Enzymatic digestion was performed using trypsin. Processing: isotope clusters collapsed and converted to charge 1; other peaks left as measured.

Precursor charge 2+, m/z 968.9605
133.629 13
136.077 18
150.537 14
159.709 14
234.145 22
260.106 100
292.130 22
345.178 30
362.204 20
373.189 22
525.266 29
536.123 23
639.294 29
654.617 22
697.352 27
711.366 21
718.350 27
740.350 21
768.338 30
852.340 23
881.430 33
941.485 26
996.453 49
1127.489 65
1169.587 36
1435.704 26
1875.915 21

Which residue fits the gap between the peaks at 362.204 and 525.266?
The distance between the peaks is 163.062, which fits the residue mass of tyrosine (Y), 163.063.

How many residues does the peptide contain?
Number of residues: 16.

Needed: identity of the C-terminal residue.
K (lysine).

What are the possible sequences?
MQLEHELDMLTAYQSK (high, 99%)

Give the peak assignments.
234.145 y2, 362.204 y3, 525.266 y4, 697.352 y6, 941.485 y8, 1169.587 y10, 1435.704 y12, 718.350 y12^2, 260.106 b2, 373.189 b3, 639.294 b5, 768.338 b6, 881.430 b7, 996.453 b8, 1127.489 b9, 345.178 y3-NH3, 292.130 int YQ, 136.077 imm(Y)

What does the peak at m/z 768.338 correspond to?
mz=768.338; ion=b6; description=the first 6 residues (MQLEHE), charge 1+

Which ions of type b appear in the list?
b2, b3, b5, b6, b7, b8 and b9.

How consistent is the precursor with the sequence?
The mass error is -0.3 ppm, as the calculated m/z is 968.9608.

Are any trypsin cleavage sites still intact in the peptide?
Count: 0.